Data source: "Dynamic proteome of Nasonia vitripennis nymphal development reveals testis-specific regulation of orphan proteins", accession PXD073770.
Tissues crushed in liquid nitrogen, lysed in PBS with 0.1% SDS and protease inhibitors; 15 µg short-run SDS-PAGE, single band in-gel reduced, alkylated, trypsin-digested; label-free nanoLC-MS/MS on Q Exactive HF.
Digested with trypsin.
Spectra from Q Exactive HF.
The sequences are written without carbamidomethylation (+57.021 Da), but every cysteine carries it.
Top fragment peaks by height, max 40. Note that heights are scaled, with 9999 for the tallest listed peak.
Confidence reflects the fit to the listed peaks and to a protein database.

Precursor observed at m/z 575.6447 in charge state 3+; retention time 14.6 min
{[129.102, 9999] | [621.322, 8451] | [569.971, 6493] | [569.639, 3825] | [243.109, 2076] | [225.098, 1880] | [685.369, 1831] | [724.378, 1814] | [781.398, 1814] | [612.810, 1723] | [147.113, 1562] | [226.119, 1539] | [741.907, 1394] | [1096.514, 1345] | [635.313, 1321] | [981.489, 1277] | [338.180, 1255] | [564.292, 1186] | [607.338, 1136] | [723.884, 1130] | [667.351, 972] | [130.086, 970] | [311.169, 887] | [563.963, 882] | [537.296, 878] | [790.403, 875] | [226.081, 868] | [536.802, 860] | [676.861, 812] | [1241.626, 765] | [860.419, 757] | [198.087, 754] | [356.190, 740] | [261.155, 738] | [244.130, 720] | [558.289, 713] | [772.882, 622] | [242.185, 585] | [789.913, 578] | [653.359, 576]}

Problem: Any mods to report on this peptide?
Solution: None to report.

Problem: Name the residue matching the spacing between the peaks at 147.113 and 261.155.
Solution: The difference is 114.042, which corresponds to asparagine (N), residue mass 114.043.

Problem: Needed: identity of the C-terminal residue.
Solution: Lysine (K)

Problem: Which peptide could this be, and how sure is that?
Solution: {"QNIKPQRPQPYNNK": "secure"}

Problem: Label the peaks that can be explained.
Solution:
y_1-H2O+ 129.10
y_10++ 621.32
p-NH3+++ 569.97
p-H2O+++ 569.64
b_2+ 243.11
b_2-H2O+ 225.10
y_11++ 685.37
b_12-NH3++ 724.38
b_13-NH3++ 781.40
y_10-NH3++ 612.81
y_1+ 147.11
PQ internal 226.12
y_12++ 741.91
y_5+ 635.31
b_3-H2O+ 338.18
b_12-H2O++ 723.88
b_11-NH3++ 667.35
y_1-NH3+ 130.09
b_9-NH3++ 537.30
b_2-NH3+ 226.08
b_9-H2O++ 536.80
y_11-NH3++ 676.86
y_10+ 1241.63
y_7+ 860.42
b_3+ 356.19
y_2+ 261.16
y_2-NH3+ 244.13
IK internal 242.19
b_13++ 789.91

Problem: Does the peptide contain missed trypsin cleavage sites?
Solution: No missed cleavages.

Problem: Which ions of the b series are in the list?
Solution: b2, b3 and b13.

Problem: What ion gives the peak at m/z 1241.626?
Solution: The ion observed at m/z 1241.626 is y_10+. It represents the last 10 residues (PQRPQPYNNK), charge 1+.